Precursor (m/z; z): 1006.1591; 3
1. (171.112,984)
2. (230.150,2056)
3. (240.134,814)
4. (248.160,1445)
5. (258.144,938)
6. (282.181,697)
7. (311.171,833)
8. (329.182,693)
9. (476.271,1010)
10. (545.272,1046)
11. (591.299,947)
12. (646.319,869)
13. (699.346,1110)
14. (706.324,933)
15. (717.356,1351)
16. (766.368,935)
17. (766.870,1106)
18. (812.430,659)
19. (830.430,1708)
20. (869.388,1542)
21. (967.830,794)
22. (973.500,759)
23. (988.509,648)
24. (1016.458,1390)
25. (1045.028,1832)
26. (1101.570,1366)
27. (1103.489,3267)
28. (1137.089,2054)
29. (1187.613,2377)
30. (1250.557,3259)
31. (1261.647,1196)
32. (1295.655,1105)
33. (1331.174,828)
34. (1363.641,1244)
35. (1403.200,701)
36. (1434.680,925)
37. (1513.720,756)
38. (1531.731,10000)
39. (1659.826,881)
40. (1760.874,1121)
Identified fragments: 248.16: y2+ +TK, 476.27: y4+ +DI, 591.30: y5+ +D, 706.32: y6+ +D, 869.39: y7+ +Y, 1016.46: y8+ +F, 1103.49: y9+ +S, 1250.56: y10+ +F, 1363.64: y11+ +L, 1434.68: y12+ +A, 1531.73: y13+ +P, 766.37: y13++, 1659.83: y14+ +K, 1760.87: y15+ +T, 1045.03: y18++ +NTL, 1101.57: y19++ +I, 1137.09: y20++ +A, 1187.61: y21++ +T, 171.11: b2+ +LG, 258.14: b3+ +S, 329.18: b4+ +A, 1513.72: y13-H2O+, 1295.66: y23-H3PO4++, 1331.17: y24-H3PO4++, 1403.20: y26-H3PO4++, 240.13: b3-H2O+, 311.17: b4-H2O+, 545.27: b6-H3PO4+, 646.32: b7-H3PO4+, 717.36: b8-H3PO4+, 230.15: a3+, 973.50: precursor-H3PO4+++, 282.18: int PAL, 766.87: y13++ isotope
Likeliest peptide: LGSAS(+79.97)FTAINTLTKPALFSFYDDDITK
Probability: 95%
Molecular formula: C135H207N30O46P; Error: +1.2 ppm; Bonds covered: 20 of 26; Residues whose order the peaks leave open: L1-G2, S5-F6, N10-L12, D24-I25, T26-K27

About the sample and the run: Species in the dataset: Saccharomyces cerevisiae and Homo sapiens. Spectrometer: Orbitrap Fusion Lumos.